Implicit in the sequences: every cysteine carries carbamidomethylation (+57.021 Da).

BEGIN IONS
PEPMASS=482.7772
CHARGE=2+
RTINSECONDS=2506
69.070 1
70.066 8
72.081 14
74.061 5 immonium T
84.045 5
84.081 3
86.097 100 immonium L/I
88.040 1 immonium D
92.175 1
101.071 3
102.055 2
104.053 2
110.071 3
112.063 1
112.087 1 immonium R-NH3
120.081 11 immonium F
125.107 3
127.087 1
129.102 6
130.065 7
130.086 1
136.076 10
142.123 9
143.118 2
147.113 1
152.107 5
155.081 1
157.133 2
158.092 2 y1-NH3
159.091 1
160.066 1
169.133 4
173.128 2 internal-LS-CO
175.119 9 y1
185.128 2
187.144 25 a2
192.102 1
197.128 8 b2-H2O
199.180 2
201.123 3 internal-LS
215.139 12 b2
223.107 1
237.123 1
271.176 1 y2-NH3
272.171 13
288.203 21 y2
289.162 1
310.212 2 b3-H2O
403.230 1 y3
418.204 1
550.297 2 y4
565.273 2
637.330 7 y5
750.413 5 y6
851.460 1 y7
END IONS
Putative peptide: LTLSFDLR (prob. 99%)
Modified residues: none | Molecular formula: C44H73N11O13 | Calculated mass: 963.5389 Da | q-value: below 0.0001 | Protein's organism: Aliivibrio salmonicida | Observed mass: 963.540 Da | Residues the ladder does not order: none

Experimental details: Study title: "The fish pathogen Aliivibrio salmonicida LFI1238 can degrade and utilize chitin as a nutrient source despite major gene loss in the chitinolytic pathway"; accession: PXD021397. The biological source of the sample is Aliivibrio salmonicida LFI1238. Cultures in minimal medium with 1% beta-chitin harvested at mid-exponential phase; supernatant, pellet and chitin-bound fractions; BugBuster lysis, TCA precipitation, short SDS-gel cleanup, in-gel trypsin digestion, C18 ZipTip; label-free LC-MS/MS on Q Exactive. The sample: strain: LFI1238; medium: minimal medium with 1% beta-chitin as sole carbon source; time: mid-exponential phase. enzyme=trypsin. Instrument used: Q Exactive. Fragmentation used: HCD.